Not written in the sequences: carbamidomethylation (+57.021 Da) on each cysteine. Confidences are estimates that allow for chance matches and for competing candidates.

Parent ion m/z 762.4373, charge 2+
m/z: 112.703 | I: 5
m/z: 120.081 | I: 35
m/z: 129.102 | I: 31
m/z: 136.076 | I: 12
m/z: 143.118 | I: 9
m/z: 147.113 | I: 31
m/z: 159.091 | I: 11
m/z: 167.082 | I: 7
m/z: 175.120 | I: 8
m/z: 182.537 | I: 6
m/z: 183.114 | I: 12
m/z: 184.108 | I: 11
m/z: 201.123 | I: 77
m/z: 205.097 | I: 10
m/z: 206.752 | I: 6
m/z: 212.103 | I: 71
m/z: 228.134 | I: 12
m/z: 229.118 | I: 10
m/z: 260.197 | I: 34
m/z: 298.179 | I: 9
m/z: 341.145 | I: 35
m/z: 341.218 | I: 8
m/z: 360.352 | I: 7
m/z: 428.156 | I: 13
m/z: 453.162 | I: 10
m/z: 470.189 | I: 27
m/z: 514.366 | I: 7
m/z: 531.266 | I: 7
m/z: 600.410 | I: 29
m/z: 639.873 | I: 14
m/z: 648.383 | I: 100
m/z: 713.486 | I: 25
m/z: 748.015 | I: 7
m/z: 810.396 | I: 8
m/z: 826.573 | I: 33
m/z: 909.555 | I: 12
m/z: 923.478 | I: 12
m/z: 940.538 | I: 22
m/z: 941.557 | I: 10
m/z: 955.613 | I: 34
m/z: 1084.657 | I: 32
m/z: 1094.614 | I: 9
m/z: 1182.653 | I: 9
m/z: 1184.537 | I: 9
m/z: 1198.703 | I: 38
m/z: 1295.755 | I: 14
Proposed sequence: EVPNEELINLLLK, probability 0.99
PTMs: none; Molecular formula: C69H118N16O22; Monoisotopic mass: 1522.8607 Da; Error: -0.4 ppm; Cleavages seen: 9 of 12; From protein: Intermembrane lipid transfer protein VPS13C (VPS13C, Q709C8); Protein positions: 902-914; Neutral mass: 1522.860 Da
Assignments:
m/z 129.10: y1-H2O+
m/z 147.11: y1+
m/z 184.11: internal PN-CO
m/z 201.12: a2+
m/z 212.10: internal PN
m/z 228.13: internal IN
m/z 229.12: b2+
m/z 260.20: y2+
m/z 298.18: a3+
m/z 341.15: internal PNE
m/z 341.22: internal LIN
m/z 470.19: internal PNEE
m/z 600.41: y5+
m/z 639.87: y11-NH3++
m/z 648.38: y11++
m/z 713.49: y6+
m/z 826.57: y7+
m/z 955.61: y8+
m/z 1084.66: y9+
m/z 1198.70: y10+
m/z 1295.76: y11+

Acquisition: Sample organism: Homo sapiens. Experimental condition: run type: fraction series; strain: Hep3B; material: cells; health: hepatocellular carcinoma; method: Q Exactive, data-dependent LC-MS/MS; fraction: fraction 9. Fragmented by HCD.